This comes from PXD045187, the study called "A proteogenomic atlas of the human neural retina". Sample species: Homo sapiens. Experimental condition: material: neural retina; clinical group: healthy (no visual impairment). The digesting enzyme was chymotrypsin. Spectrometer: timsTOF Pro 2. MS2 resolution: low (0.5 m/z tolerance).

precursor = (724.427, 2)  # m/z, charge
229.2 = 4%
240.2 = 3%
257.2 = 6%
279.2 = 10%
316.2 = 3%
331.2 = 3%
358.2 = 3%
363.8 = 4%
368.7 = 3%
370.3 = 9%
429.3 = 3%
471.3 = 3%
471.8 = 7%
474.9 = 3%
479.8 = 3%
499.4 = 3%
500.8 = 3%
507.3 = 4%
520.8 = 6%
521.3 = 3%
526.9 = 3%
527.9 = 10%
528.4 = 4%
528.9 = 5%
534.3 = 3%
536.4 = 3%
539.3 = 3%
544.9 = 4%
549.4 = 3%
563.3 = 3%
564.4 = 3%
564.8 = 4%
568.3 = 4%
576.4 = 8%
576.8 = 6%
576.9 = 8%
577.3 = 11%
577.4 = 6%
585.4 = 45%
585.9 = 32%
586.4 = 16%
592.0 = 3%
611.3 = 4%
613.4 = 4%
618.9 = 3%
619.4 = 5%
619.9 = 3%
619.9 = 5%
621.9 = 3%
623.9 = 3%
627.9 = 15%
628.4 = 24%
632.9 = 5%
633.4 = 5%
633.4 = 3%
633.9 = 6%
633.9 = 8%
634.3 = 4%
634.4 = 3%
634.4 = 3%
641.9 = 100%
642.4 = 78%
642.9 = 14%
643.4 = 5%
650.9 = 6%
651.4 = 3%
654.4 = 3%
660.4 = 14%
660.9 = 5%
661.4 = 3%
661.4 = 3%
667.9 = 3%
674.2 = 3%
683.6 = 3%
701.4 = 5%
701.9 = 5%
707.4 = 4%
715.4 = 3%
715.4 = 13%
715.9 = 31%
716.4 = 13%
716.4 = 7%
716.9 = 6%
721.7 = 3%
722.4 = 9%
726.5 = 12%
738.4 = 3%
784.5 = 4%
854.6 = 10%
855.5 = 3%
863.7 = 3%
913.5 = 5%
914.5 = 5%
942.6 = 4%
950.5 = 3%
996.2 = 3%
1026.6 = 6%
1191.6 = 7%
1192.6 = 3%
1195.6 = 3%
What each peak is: y_2 279.2, y_4 507.3, y_6 722.4, y_10 1191.6, y_11^2 660.4, b_2 257.2, b_3 370.3, b_4 499.4, b_5 613.4, b_6 726.5, b_7 854.6, b_9^2 527.9, b_11^2 641.9, y_5-17 577.3, b_2-17 240.2, a_2 229.2, y_5-18 or b_10-18^2 576.4, a_5 or b_10^2 585.4, precursor-18^2 715.4, b_7 isotope 855.5, y_10 isotope 1192.6
Putative peptide: KKLENLKSLDLF [99%]
Modifications: none | From protein: Acidic leucine-rich nuclear phosphoprotein 32 family member A (ANP32A, P39687) | Residues: 110-121 | Protein's organism: Homo sapiens | Precursor neutral mass: 1446.839 Da | Order taken from the database: none